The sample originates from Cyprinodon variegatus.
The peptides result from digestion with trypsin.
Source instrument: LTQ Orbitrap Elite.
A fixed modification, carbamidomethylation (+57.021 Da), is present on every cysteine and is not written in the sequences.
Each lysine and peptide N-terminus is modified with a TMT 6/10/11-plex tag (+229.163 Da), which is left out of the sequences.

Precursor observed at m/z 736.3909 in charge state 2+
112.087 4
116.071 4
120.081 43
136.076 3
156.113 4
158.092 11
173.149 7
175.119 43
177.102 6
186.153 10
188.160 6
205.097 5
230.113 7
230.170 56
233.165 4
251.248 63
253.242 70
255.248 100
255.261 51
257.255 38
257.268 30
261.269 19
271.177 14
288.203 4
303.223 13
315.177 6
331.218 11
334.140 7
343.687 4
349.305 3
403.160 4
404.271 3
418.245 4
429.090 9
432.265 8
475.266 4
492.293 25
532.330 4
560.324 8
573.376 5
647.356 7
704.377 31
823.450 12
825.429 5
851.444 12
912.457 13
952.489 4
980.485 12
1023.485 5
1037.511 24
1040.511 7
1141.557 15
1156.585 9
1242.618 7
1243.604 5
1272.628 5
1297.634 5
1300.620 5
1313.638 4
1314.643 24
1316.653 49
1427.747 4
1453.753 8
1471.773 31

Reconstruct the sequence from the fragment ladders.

Precursor m/z 736.3909 at 2+ works out to 1470.767 Da neutral mass.

From a start of water plus a proton (19.018), the y ions read from the C-terminal end:
y1 175.119: +156.101 = R
y2 288.203: +113.084 = L/I
y4 492.293: +204.090 = a gap that may be F + G (this step gives no order)
y 825.429: +333.136 = a gap that may be F + W (this step gives no order)
y 912.457: +87.028 = S
y 1040.511: +128.054 = Q
y 1141.557: +101.046 = T
The whole peptide (MH+) lies 330.22 above the last y ion, matching T with the terminal +229.16

b series, N-terminal end first, starting from the mass of a proton (1.007):
b1 331.218: +330.211 = T with the terminal +229.16
b2 432.265: +101.047 = T
b3 560.324: +128.059 = Q
b4 647.356: +87.032 = S
b5 704.377: +57.021 = G
b6 851.444: +147.067 = F
b7 980.485: +129.041 = E
b8 1037.511: +57.026 = G
From the last b ion to the whole peptide (MH+ - H2O): 416.25 = an unresolved gap

Between the cleavages of b 1037.511 and y 288.203, by the precursor mass: 147.07 = F

Matched peptide: TTQSGFEGFLR. Calculated mass: 1470.767 Da. The mass differences alone cannot distinguish L from I.

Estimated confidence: 0.99
Identified fragments:
ion	m/z
imm(R-NH3)	112.087
imm(F)	120.081
y1-NH3	158.092
y1	175.119
cleaved tag	230.170
y2-NH3	271.177
y2	288.203
a1	303.223
b1	331.218
internal-GFE	334.140
a2	404.271
y3-NH3	418.245
b2	432.265
y4-NH3	475.266
y4	492.293
a3	532.330
b3	560.324
b4	647.356
b5	704.377
a6	823.450
y7	825.429
b6	851.444
y8	912.457
a7	952.489
b7	980.485
y9-NH3	1023.485
b8	1037.511
y9	1040.511
y10	1141.557
p	1471.773